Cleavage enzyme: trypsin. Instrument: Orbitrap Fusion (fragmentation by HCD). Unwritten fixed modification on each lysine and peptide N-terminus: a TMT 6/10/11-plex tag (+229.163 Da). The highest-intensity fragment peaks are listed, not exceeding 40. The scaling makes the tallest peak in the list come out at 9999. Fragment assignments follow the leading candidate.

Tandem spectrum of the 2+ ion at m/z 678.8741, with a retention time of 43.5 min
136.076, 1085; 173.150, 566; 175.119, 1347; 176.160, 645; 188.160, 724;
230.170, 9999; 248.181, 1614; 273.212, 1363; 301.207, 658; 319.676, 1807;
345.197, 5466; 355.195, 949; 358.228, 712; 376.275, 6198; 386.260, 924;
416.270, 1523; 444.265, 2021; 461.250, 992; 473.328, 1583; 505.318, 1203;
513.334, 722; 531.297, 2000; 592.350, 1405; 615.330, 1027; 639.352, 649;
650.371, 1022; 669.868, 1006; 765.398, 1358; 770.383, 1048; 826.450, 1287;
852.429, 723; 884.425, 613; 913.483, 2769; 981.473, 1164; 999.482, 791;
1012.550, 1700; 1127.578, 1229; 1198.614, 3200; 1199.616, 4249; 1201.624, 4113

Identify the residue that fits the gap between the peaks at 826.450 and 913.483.
The residue matching the gap of 87.033 is serine (S), residue mass 87.032.

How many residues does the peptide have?
A total of 8 residues.

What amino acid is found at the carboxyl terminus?
That is lysine (K).

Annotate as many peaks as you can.
whole tag: 230.170
b1: 345.197
y1: 376.275
a2: 416.270
b2: 444.265
y2: 505.318
b3: 531.297
y3: 592.350
prec-H2O++: 669.868
b5: 765.398
y5: 826.450
b6: 852.429
y6: 913.483
b7: 981.473
y7: 1012.550

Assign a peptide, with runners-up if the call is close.
DVSFSSEK
Assignment confidence: 0.99

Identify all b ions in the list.
b1, b2, b3, b5, b6 and b7.

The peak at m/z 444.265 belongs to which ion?
The peak at m/z 444.265 is the ion b2, which here means the first 2 residues (DV), charge 1+.

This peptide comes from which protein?
Inositol polyphosphate 1-phosphatase (Ipp, O76455), residues 134 to 141.